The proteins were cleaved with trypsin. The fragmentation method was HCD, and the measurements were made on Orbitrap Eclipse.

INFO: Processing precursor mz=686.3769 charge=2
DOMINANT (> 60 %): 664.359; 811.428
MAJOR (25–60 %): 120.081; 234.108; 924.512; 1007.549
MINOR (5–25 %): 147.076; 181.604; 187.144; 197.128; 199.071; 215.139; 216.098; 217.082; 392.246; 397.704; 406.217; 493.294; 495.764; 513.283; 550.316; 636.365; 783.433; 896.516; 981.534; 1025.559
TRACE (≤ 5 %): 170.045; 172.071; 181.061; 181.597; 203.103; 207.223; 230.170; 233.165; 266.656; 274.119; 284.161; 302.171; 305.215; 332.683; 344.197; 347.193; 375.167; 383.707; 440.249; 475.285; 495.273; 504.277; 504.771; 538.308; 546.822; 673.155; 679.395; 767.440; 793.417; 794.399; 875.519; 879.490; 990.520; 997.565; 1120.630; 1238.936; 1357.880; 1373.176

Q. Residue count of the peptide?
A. The peptide is 10 residues long.

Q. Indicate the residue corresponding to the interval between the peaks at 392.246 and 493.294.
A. The residue matching the gap of 101.048 is threonine (T), residue mass 101.048.

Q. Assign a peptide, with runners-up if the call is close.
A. (tmtpro)-STGNFLTLSQ (confident, 99%)

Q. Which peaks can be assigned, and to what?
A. y1 (147.076); y2 (234.108); y3 (347.193); b1 (392.246); b2 (493.294); b3 (550.316); b4 (664.359); b5 (811.428); b6 (924.512); b7 (1025.559); y2-H2O (216.098); y2-NH3 (217.082); b2-H2O (475.285); b5-H2O (793.417); b5-NH3 (794.399); b7-H2O (1007.549); b8-H2O (1120.630); a4 (636.365); a5 (783.433); a6 (896.516); a7 (997.565); internal GN (172.071); internal LT-CO (187.144); internal LT-H2O (197.128); internal LT (215.139); internal TLS-H2O (284.161); internal TLS (302.171); Imm-F (120.081); intact tag (305.215)

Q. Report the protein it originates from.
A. Leucine--tRNA ligase, cytoplasmic (Lars1, Q8BMJ2), residues 722 to 731.

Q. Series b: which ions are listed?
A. b1, b2, b3, b4, b5, b6 and b7.

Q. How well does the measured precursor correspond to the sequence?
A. +1.9 ppm, based on a calculated m/z of 686.3756.

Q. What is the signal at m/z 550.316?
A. mz=550.316; ion=b3; description=the first 3 residues (STG), charge 1+